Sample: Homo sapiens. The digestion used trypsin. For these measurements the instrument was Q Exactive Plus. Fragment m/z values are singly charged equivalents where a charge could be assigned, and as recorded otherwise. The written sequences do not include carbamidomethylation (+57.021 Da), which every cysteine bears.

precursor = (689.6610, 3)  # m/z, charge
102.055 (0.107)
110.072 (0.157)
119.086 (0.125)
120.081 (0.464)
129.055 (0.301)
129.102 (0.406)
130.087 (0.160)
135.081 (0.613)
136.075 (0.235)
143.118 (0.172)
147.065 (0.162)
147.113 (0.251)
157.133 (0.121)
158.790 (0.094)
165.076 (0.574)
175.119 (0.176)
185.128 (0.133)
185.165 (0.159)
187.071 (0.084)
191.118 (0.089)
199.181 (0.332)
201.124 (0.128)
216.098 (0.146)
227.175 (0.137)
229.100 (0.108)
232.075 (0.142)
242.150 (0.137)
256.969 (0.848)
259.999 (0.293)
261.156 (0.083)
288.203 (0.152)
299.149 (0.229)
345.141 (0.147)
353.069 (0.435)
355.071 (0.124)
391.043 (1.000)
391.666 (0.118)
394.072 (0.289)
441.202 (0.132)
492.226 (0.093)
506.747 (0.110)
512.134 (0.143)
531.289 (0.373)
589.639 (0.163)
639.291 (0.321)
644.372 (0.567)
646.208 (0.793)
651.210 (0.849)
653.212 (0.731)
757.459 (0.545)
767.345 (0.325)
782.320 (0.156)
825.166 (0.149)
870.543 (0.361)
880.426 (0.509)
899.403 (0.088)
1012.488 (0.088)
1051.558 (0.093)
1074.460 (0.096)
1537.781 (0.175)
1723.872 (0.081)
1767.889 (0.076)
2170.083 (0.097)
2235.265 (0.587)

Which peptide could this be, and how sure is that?
SQELESVDEGLLQFCANK, 99%

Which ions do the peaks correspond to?
| m/z | ion |
|---|---|
| 147.113 | y1 |
| 261.156 | y2 |
| 492.226 | y4 |
| 639.291 | y5 |
| 767.345 | y6 |
| 880.426 | y7 |
| 216.098 | b2 |
| 345.141 | b3 |
| 1074.460 | b10 |
| 129.102 | y1-H2O |
| 130.087 | y1-NH3 |
| 441.202 | b4-NH3 |
| 102.055 | immonium E |
| 120.081 | immonium F |

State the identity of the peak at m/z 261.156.
At m/z 261.156: y2, corresponding to the last 2 residues (NK), charge 1+.